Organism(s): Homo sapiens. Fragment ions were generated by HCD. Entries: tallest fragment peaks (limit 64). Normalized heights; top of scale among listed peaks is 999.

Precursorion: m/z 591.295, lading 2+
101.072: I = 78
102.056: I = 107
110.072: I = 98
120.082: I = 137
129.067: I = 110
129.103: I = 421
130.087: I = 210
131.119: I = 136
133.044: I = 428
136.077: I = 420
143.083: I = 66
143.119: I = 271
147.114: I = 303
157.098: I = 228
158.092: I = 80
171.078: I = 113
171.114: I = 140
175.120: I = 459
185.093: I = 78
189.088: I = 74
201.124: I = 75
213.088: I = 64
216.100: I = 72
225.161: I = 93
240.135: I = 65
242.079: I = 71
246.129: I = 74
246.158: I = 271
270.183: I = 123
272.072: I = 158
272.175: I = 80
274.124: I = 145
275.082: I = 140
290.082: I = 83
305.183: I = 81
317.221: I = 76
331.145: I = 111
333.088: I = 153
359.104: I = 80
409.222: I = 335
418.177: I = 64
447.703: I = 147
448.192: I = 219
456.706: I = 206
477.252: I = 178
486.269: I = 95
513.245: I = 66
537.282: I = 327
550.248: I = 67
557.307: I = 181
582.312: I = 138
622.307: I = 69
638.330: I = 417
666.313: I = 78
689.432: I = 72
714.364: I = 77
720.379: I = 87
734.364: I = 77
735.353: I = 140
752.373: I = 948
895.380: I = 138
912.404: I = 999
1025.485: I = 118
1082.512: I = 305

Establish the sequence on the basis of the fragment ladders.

Precursor: m/z 591.295; charge: 2+; neutral mass: 1180.575 Da.

The y ladder begins at 19.018 (water plus a proton) and is read from the C-terminus:
y1 175.120: +156.102 = R
y2 246.158: +71.038 = A
y3 409.222: +163.064 = Y
y4 537.282: +128.060 = Q
y5 638.330: +101.048 = T
y6 752.373: +114.043 = N
y7 912.404: +160.031 = C(+57.02)
y8 1025.485: +113.081 = L/I
y9 1082.512: +57.027 = G
What remains between the final y ion and the whole peptide (MH+)? 99.07 = V

b series, read from the N-terminus, beginning at a proton (1.007):
b 157.098: +156.091 = maybe R, or G + V; order not shown
b 270.183: +113.085 = L/I

The matching peptide is VGLC[Carbamidomethyl]NTQYAR; 1180.566 Da is its calculated mass. Caveat: nothing in these steps tells L from I.

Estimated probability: 99%
Ions assigned: y1 (175.120), y2 (246.158), y3 (409.222), y4 (537.282), y5 (638.330), y6 (752.373), y7 (912.404), y7(2+) (456.706), y8 (1025.485), y8(2+) (513.245), y9 (1082.512), b2 (157.098), b3 (270.183), y1-17 (158.092), y6-18 (734.364), y6-17 (735.353), y7-17 (895.380), y7-18(2+) (447.703), y7-17(2+) (448.192), a2 (129.103), int(GL-28) (143.119), int(GL) (171.114), int(NT) (216.100), int(LC[Carbamidomethyl]-28) (246.129), int(LC[Carbamidomethyl]) (274.124), int(C[Carbamidomethyl]N) (275.082), int(GLC[Carbamidomethyl]) (331.145), imm Q (101.072), imm C(cam) (133.044), imm Y (136.077)